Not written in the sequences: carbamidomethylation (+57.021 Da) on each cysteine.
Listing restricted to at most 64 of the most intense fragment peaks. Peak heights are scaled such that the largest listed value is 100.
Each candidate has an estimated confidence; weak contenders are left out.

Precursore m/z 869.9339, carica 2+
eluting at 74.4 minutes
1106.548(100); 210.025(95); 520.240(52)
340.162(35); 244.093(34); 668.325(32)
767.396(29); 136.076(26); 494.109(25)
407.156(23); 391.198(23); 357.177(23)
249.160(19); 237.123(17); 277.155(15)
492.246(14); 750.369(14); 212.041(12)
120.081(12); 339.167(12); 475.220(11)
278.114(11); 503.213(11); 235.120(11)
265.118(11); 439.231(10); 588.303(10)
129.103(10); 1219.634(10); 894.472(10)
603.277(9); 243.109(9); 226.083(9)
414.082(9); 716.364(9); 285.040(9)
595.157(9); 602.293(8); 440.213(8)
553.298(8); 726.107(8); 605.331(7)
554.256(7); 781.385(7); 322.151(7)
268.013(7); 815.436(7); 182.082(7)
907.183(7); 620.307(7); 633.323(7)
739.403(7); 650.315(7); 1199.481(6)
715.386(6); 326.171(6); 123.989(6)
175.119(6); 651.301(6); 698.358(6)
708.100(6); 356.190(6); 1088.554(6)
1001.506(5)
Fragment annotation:
  243.109 y2
  340.162 y3
  439.231 y4
  554.256 y5
  781.385 y7
  894.472 y8
  1106.548 y10
  1219.634 y11
  277.155 b2
  391.198 b3
  520.240 b4
  633.323 b5
  322.151 y3-H2O
  503.213 b4-NH3
  249.160 a2
  492.246 a4
  605.331 a5
  326.171 int IPD
  339.167 int NEI-H2O
  357.177 int NEI
  407.156 int YNE
  440.213 int PDIN
  553.298 int PDINL
  668.325 int PDINLD
  136.076 imm. Y
Peptide call: IYNEIPDINLDVPHS
Chance of being right: 0.99
Modified residues: none
Elemental formula: C78H119N19O26
Calculated mass: 1737.8574 Da
Precursor mass error: -2.4 ppm
Matched intensity: 50%
Protein's organism: Homo sapiens
Measured neutral mass: 1737.853 Da

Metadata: The origin of the sample is Homo sapiens. Sample conditions: material: lung tissue; clinical group: lung adenocarcinoma tumor; method: nanoLC-MS/MS, Q Exactive Plus, data-dependent, label-free. The experiment used HCD for fragmentation.